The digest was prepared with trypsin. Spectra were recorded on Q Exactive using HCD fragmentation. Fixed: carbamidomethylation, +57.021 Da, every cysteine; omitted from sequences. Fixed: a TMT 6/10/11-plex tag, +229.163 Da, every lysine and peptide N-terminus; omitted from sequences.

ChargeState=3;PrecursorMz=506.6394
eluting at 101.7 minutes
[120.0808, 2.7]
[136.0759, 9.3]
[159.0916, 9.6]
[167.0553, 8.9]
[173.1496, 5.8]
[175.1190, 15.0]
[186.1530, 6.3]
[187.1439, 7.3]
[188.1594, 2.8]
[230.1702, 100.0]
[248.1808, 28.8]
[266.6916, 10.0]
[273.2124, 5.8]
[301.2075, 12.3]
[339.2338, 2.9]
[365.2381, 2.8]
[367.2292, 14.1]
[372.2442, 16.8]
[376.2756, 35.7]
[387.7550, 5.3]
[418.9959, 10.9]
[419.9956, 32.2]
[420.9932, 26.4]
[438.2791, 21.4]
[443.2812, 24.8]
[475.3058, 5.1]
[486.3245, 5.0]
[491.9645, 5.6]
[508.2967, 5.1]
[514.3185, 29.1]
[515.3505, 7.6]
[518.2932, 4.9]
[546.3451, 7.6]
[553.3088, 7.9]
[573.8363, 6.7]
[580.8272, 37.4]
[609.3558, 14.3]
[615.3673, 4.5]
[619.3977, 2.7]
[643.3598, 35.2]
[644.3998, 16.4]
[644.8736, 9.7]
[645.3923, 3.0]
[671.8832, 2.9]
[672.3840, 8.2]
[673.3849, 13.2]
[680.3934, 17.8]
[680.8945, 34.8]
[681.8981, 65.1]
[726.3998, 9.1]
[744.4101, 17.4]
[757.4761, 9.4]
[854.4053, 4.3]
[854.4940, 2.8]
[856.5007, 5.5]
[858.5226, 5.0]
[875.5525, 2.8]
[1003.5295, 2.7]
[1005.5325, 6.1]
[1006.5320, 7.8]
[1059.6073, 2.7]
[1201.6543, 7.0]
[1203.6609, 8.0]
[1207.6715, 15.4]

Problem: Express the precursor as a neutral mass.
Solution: With 1.00728 as the proton mass, (m/z − 1.00728) × 3 = 1516.896 Da.

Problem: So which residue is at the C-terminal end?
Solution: K = lysine.

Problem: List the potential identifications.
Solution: AAAAETLERK
P(correct): 99%
Runners-up: n/a

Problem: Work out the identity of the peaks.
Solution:
| m/z | ion |
|---|---|
| 376.28 | y1 |
| 266.69 | y2^2 |
| 387.76 | y4^2 |
| 875.55 | y5 |
| 438.28 | y5^2 |
| 573.84 | y8^2 |
| 609.36 | y9^2 |
| 301.21 | b1 |
| 372.24 | b2 |
| 443.28 | b3 |
| 514.32 | b4 |
| 643.36 | b5 |
| 744.41 | b6 |
| 515.35 | y2-NH3 |
| 757.48 | y4-NH3 |
| 858.52 | y5-NH3 |
| 726.40 | b6-H2O |
| 273.21 | a1 |
| 486.32 | a4 |
| 615.37 | a5 |
| 230.17 | cleaved tag |

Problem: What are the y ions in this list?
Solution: y1, y2, y4, y5, y8 and y9.

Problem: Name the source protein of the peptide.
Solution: Bone morphogenetic protein 3 (BMP3, P12645), residues 102 to 111.

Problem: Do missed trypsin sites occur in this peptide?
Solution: Yes; the enzyme missed 1, after R9.

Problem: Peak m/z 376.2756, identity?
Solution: m/z 376.2756 is due to y1, that is, the last residue (K), charge 1+.